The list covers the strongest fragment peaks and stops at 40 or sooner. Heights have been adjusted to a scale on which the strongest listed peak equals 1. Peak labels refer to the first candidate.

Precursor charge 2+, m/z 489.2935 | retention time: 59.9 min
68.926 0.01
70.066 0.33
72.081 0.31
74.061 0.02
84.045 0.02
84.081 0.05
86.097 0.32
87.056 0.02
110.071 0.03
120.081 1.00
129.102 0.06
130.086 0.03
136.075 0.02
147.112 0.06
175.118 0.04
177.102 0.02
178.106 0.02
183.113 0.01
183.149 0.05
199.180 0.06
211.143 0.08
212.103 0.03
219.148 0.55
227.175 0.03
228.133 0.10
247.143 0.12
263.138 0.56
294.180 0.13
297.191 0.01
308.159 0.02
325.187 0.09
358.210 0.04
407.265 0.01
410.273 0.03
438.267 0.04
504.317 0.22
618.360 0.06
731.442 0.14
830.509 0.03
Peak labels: y1 at 147.112, y2 at 294.180, y3 at 407.265, y4 at 504.317, y5 at 618.360, y6 at 731.442, y7 at 830.509, b2 at 247.143, y1-H2O at 129.102, y1-NH3 at 130.086, a2 at 219.148, internal PL-CO at 183.149, internal PL at 211.143, internal NP at 212.103, internal LN at 228.133, internal LNP at 325.187, internal PLF at 358.210, internal LNPL at 438.267, imm. P at 70.066, imm. V at 72.081, imm. K-NH3 at 84.081, imm. L/I at 86.097, imm. N at 87.056, imm. F at 120.081
Candidate: FVLNPLFK
Posterior probability: 0.99
Modifications: none | Chemical formula: C50H76N10O10 | Error: -2.2 ppm | Residues whose order the peaks leave open: none

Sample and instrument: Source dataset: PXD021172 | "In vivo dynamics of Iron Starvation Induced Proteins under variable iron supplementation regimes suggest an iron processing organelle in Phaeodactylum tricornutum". The sample material stems from Phaeodactylum tricornutum. Sample details: material: cells. Digest: trypsin. Tandem mass spectra were obtained on Q Exactive Plus.